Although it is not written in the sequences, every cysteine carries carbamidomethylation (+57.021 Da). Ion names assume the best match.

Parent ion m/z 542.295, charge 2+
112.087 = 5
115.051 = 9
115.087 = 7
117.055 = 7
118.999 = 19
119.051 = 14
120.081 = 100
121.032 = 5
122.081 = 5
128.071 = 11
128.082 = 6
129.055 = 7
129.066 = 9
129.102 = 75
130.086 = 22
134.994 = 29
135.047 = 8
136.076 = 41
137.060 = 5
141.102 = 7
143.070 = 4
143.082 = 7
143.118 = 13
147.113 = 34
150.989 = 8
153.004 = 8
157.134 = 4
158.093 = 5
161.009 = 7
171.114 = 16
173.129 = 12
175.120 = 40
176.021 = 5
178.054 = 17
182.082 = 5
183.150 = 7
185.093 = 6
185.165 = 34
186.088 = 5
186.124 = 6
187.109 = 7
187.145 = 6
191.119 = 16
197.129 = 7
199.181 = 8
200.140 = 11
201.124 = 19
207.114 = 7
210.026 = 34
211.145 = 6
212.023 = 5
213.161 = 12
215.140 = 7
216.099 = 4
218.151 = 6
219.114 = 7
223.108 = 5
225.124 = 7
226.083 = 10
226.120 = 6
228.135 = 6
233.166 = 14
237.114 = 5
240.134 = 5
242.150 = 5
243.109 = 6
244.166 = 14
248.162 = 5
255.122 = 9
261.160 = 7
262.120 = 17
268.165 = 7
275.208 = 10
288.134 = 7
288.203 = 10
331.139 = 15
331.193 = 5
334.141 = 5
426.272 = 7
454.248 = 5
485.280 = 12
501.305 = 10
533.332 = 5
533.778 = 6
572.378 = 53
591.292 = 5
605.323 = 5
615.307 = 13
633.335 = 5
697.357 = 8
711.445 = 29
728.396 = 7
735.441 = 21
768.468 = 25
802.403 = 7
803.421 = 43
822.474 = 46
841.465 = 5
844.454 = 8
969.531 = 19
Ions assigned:
m/z 147.113: y1 +K
m/z 275.208: y2 +K
m/z 572.378: y5 +PSL
m/z 735.441: y6 +Y
m/z 822.474: y7 +S
m/z 115.051: b1 +[+43.0058]-A
m/z 262.120: b2 +F
m/z 129.102: y1-H2O
m/z 130.086: y1-NH3
m/z 331.139: b3-H2O
m/z 533.778: parent-NH3++
m/z 426.272: PSLK internal
m/z 120.081: immonium F
m/z 136.076: immonium Y
Putative IDs:
  [+43.0058]-AFSYPSLKK - 0.85
Modified residues: carbamylation on the N-terminus
Chemical formula: C51H78N12O14
Calculated mass: 1082.5760 Da
Explained intensity: 35%
Cleavages seen: 6 of 8
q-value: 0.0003
Protein: Translation initiation factor RLI1 (RLI1, Q03195)
Location: 353-361
Species: Saccharomyces cerevisiae
Observed mass: 1082.575 Da
Order not fixed by the main ion series: P5-L7

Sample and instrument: Species in the dataset: Chlamydomonas reinhardtii and Saccharomyces cerevisiae. The digest was prepared with trypsin. Mass spectrometer used: Q Exactive HF. Fragment m/z values are singly charged equivalents where a charge could be assigned, and as recorded otherwise.